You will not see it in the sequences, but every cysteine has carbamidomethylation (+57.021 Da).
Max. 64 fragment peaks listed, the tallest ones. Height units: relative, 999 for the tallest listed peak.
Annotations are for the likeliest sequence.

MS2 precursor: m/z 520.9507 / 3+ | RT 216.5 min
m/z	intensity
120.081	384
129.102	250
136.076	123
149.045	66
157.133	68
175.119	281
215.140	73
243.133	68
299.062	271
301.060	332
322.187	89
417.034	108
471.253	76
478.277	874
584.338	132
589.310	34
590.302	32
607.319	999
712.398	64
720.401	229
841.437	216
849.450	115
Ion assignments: 175.119 is y1+ +R, 322.187 is y2+ +F, 478.277 is y4+ +GV, 607.319 is y5+ +E, 720.401 is y6+ +L, 849.450 is y7+ +E, 471.253 is b5+, 584.338 is b6+ +I, 712.398 is b7+ +Q, 841.437 is b8+ +E, 589.310 is y5-H2O+, 215.140 is int EL-CO, 243.133 is int EL, 120.081 is F immonium
Match: GN(+0.98)GKIIQELEGVFR
Probability: 0.95
Also possible: nothing close
Molecular formula: C69H113N19O22
Calculated monoisotopic mass: 1559.8308 Da
Precursor mass error: -0.3 ppm
Protein match: Pyruvate dehydrogenase E1 component (aceE, Q88QZ5)
Protein positions: 265-278
Precursor neutral mass: 1559.830 Da

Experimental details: The origin of the sample is Pseudomonas putida KT2440. Sample conditions: strain: PaW85 (KT2440 isogenic); material: whole cells; genotype: truA deletion; medium: M9 glucose + casamino acids; time: mid-log phase. Digestion: trypsin. Which instrument? LTQ Orbitrap XL.